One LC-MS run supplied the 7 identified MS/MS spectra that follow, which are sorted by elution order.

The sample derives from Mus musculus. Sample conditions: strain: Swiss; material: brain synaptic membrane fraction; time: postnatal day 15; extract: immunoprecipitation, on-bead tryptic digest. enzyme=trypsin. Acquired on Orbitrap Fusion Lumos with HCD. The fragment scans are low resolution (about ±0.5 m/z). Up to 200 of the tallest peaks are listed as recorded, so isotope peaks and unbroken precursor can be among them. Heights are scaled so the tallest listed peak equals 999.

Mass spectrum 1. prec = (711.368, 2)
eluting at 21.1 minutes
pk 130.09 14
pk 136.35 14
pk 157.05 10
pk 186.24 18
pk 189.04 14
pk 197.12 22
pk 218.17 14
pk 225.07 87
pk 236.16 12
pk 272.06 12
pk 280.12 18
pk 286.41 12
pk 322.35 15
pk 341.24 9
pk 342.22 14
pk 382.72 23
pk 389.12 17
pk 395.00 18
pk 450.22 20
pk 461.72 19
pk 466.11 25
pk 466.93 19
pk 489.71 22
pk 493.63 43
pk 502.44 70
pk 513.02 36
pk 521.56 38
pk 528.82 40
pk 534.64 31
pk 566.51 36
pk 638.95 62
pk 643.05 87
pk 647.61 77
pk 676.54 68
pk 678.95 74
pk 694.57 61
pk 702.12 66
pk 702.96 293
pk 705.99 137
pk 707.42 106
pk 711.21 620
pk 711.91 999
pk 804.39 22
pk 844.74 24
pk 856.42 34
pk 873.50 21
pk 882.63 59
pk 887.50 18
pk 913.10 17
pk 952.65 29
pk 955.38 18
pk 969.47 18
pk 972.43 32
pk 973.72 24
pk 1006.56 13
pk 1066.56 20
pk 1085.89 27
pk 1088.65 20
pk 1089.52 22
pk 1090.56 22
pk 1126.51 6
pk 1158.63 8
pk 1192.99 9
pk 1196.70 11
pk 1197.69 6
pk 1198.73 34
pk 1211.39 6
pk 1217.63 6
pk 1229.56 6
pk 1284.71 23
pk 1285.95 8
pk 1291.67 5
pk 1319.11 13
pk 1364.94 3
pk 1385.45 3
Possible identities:
#1 HSLEVGHPDFRK	probable
Intensity explained: 11%
Bond coverage: 4 of 11
Order taken from the database: L3-V5, G6-D9, F10-K12
Labelled peaks: b2+ = 225.07, y11++ = 643.05, prec-H2O++ = 702.12, b5+ = 566.51, y7+ = 856.42, b9+ = 972.43, y11+ = 1284.71, a2+ = 197.12, y9-H2O+ = 1066.56, y3+ = 450.22, y1-NH3+ = 130.09

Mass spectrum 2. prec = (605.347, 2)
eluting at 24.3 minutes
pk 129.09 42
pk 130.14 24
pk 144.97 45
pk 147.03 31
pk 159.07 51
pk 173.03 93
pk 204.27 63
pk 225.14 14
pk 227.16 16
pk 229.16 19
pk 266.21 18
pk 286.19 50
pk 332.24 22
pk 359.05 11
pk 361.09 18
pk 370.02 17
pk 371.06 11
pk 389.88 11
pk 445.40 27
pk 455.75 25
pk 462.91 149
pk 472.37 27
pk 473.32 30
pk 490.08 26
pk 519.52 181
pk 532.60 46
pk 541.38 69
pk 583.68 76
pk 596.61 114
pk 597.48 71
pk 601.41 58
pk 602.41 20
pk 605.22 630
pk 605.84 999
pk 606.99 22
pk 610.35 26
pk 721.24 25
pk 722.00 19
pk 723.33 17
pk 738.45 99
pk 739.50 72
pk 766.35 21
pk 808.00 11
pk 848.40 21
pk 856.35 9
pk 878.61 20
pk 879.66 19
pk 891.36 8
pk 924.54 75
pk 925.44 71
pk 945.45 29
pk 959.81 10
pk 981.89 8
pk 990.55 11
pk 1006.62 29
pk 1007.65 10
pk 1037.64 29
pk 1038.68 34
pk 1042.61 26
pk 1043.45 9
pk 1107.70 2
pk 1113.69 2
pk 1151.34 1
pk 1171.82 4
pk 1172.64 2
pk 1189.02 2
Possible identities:
#1 TALWHRLQGK	secure
Intensity explained: 33%
Bond coverage: 8 of 9
Order taken from the database: T1-A2
Labelled peaks: y8++ = 519.52, y7++ = 462.91, prec-H2O++ = 596.61, y6+ = 738.45, b2+ = 173.03, y7+ = 924.54, y2+ = 204.27, y5+ = 601.41, imm W = 159.07, b3+ = 286.19, a2+ = 144.97, y1-H2O+ = 129.09, y1+ = 147.03, y8+ = 1037.64, b8+ = 1006.62, b4+ = 472.37, y4+ = 445.40, y3+ = 332.24, b7+ = 878.61, y5+ 13C = 602.41, y6++ = 370.02, b8+ 13C = 1007.65

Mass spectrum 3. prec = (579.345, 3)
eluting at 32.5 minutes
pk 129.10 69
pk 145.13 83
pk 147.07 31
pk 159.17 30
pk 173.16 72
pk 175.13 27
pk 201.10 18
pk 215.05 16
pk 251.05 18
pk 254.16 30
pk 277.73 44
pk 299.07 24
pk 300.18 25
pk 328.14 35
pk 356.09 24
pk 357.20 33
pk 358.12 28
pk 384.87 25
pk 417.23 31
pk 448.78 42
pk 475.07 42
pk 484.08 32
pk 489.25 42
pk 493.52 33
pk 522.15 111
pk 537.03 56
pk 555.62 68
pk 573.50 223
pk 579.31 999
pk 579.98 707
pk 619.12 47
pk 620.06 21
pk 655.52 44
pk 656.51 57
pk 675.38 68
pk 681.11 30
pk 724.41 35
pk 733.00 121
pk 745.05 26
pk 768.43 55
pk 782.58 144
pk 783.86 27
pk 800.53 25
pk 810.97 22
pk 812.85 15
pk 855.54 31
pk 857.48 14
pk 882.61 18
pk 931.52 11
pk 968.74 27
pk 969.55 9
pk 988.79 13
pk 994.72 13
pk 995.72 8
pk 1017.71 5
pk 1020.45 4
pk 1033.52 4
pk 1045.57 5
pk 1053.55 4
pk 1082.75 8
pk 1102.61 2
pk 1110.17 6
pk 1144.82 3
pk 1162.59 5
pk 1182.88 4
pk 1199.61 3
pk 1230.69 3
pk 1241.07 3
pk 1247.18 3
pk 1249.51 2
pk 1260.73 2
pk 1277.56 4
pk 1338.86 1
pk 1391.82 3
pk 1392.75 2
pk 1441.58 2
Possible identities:
#1 ATVDLKQVLLTHNRK	secure
Intensity explained: 33%
Bond coverage: 10 of 14
Order taken from the database: A1-T2, K6-V8, N13-R14
Labelled peaks: prec-H2O+++ = 573.50, y13++ = 782.58, y12++ = 733.00, y13+++ = 522.15, a2+ = 145.13, b2+ = 173.16, y1-H2O+ = 129.10, y11++ = 675.38, y6+ = 768.43, y10++ = 619.12, y5+ = 655.52, y4++ = 277.73, y12+++ = 489.25, b8+ = 855.54, y3+ = 417.23, y1+ = 147.07, b3-H2O+ = 254.16, b9+ = 968.74, y6++ = 384.87, b9+ 13C = 969.55

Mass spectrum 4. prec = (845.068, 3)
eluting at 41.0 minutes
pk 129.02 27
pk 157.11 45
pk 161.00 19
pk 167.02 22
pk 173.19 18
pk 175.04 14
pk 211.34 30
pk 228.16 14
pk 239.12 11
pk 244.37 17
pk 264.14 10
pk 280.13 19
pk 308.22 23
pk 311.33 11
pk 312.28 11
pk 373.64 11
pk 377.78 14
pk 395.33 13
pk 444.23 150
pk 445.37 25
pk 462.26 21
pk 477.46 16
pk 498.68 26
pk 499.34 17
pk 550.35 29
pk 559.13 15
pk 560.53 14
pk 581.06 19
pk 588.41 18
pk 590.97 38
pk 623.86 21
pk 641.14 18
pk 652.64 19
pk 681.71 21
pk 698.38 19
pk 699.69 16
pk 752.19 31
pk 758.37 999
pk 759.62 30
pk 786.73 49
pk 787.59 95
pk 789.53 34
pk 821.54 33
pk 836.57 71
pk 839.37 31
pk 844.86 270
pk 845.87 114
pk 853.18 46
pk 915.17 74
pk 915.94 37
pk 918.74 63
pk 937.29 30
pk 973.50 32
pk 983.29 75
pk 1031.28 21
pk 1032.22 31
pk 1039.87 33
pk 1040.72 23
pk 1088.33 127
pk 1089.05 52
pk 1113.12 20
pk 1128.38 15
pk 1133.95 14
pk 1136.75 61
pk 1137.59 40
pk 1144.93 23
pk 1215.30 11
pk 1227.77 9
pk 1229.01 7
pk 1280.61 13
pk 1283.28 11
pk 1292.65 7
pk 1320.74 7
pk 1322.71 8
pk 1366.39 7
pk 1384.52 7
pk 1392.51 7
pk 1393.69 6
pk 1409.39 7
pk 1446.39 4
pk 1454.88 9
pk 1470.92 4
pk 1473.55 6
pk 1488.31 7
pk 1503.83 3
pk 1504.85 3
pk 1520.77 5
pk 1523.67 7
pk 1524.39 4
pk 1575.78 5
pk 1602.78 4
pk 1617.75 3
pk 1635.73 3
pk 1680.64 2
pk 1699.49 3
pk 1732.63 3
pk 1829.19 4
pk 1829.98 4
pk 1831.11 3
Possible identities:
#1 SSSPPIEIQQNGDALHENGDPATR	probable
Intensity explained: 45%
Bond coverage: 8 of 23
Order taken from the database: I8-D13, A14-L15, H16-D20, P21-R24
Labelled peaks: y21+++ = 758.37, y4+ = 444.23, y20++ = 1088.33, y18++ = 983.29, y17++ = 918.74, y21++ = 1136.75, y11++ = 590.97, y19++ = 1039.87, prec-H2O+++ = 839.37, y9++ = 498.68, y4+ 13C = 445.37

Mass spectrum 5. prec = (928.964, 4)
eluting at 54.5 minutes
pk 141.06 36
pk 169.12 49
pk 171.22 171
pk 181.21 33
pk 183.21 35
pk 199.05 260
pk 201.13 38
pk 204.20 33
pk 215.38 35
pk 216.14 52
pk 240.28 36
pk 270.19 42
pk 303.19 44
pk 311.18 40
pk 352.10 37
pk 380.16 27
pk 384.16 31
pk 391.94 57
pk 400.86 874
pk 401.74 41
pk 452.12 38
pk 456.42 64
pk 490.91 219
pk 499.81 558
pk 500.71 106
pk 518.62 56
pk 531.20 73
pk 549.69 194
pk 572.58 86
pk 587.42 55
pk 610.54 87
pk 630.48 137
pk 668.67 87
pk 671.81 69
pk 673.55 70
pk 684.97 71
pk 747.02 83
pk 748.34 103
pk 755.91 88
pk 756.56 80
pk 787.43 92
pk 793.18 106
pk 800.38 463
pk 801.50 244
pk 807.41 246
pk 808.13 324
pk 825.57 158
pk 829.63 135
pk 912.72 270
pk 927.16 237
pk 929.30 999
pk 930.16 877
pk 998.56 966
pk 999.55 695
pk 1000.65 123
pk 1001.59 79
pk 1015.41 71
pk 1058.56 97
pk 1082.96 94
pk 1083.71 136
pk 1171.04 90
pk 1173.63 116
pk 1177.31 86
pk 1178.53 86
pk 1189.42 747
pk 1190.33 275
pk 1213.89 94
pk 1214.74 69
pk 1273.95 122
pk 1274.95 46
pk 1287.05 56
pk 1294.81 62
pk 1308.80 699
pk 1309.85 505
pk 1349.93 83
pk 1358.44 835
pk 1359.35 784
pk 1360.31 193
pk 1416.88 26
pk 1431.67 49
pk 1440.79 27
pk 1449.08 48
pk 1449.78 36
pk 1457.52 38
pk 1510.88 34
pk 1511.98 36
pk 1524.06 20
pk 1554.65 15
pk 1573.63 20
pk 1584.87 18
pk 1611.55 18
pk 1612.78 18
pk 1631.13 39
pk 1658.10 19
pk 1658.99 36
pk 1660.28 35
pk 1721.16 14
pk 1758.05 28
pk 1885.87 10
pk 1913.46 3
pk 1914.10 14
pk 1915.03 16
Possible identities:
#1 SQSLQDQPTRNLAAFPASHDPDPAAVPTPTATPSAR	probable
Intensity explained: 45%
Bond coverage: 14 of 35
Order taken from the database: S1-Q2, L4-Q7, P8-L12, P16-D20, P21-D22, P27-T28, T30-A31, T32-R36
Labelled peaks: y10+ = 998.56, y8++ = 400.86, b26++ = 1358.44, b22++ = 1189.42, b25++ = 1308.80, y10+ 13C = 999.55, y10++ = 499.81, y8+ = 800.38, b2-NH3+ = 199.05, y8+ 13C = 801.50, b23+++ = 825.57, b15++ = 829.63, b22+++ = 793.18, b20++ = 1082.96, b7+ = 787.43, b14++ = 755.91, y5+ = 531.20, b12++ = 684.97, b2+ = 216.14, b3+ = 303.19, b28++ = 1457.52, y7++ = 352.10, b14+ 13C = 1511.98, b14+ = 1510.88

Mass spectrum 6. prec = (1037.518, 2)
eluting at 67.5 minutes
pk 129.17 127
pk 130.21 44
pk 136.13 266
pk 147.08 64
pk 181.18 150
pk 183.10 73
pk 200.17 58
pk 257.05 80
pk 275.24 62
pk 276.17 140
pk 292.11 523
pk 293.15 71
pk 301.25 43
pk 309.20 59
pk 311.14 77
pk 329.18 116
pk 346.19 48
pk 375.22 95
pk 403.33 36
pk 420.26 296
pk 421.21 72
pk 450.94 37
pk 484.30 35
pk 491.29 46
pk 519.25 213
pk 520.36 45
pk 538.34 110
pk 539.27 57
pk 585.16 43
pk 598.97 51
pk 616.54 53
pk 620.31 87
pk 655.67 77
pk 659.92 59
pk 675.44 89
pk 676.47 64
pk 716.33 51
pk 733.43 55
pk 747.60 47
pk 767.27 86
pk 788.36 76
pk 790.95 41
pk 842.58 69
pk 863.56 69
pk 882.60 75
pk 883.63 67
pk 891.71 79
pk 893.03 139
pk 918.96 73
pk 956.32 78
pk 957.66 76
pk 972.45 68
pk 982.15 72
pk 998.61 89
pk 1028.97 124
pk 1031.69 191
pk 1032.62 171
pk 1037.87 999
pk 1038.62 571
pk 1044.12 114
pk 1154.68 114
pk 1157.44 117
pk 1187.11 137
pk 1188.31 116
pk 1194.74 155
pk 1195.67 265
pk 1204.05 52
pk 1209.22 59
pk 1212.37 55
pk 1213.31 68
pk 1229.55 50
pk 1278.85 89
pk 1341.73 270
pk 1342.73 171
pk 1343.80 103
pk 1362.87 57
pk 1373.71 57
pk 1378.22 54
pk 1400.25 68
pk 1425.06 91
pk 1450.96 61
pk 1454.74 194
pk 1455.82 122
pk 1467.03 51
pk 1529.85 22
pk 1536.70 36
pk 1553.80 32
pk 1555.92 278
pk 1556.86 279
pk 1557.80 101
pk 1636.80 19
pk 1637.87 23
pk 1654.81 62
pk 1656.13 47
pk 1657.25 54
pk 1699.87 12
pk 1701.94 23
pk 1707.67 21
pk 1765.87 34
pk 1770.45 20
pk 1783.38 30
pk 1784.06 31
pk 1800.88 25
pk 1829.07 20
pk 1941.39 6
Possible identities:
#1 YQQVTLFYNELHYVEK	secure
Intensity explained: 39%
Bond coverage: 15 of 15
Order taken from the database: none
Labelled peaks: b2+ = 292.11, b3+ = 420.26, y12+ 13C = 1556.86, y12+ = 1555.92, y10+ = 1341.73, b4+ = 519.25, y11+ = 1454.74, y8+ = 1031.69, y10+ 13C = 1342.73, y9+ = 1194.74, y2+ = 276.17, y1-H2O+ = 129.17, y11+ 13C = 1455.82, b9+ = 1157.44, y4+ = 538.34, y3+ = 375.22, y5+ = 675.44, b5+ = 620.31, y15++ = 956.32, y6+ = 788.36, b3+ 13C = 421.21, b7-NH3+ = 863.56, y1+ = 147.08, b2-NH3+ = 275.24, y13+ = 1654.81, b6+ = 733.43, b6-NH3+ = 716.33, a4+ = 491.29, b3-NH3+ = 403.33, b12+ = 1536.70, y14-NH3+ = 1765.87, y13-NH3+ = 1637.87, y13-H2O+ = 1636.80, b13+ = 1699.87

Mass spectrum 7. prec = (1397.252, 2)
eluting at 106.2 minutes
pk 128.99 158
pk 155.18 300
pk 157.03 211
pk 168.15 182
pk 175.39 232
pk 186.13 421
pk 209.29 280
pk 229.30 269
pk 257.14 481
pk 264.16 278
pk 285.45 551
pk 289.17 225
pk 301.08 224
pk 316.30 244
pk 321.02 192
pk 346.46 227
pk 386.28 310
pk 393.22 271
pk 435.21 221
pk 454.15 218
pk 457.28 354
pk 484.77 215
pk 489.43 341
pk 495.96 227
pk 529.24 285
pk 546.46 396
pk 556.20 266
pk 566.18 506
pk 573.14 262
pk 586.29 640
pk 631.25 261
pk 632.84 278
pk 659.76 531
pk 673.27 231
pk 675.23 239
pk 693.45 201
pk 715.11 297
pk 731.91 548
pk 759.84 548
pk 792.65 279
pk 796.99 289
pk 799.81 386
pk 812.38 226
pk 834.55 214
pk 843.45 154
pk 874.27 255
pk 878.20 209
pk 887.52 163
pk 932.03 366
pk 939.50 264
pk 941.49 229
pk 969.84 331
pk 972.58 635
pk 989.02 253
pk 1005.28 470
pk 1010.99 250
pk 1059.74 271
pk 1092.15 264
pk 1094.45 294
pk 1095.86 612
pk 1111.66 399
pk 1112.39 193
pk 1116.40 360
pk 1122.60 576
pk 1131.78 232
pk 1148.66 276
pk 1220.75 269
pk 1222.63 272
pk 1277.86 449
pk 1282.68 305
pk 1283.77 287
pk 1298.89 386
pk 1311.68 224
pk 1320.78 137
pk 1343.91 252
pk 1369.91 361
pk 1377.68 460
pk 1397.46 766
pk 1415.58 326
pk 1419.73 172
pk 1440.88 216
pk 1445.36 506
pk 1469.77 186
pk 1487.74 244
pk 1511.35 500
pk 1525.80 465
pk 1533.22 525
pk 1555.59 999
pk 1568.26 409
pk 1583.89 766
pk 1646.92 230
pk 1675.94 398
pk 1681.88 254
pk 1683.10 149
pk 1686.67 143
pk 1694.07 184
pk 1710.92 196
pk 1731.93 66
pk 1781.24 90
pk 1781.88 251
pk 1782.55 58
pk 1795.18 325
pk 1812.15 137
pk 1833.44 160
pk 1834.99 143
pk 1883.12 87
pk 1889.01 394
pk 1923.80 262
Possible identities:
#1 NGIVQTGELTVVLDGLVIEQEPVTNR	secure
Intensity explained: 12%
Bond coverage: 10 of 25
Order taken from the database: N1-I3, V4-T10, V12-L13, D14-I18, Q20-E21, V23-T24
Labelled peaks: y5+ = 586.29, y8+ = 972.58, b3+ = 285.45, a3+ = 257.14, y4+ = 489.43, b2-NH3+ = 155.18, y15+ = 1681.88, y1+ = 175.39, y2+ = 289.17, y13+ = 1469.77, y7+ = 843.45, y16+ = 1781.24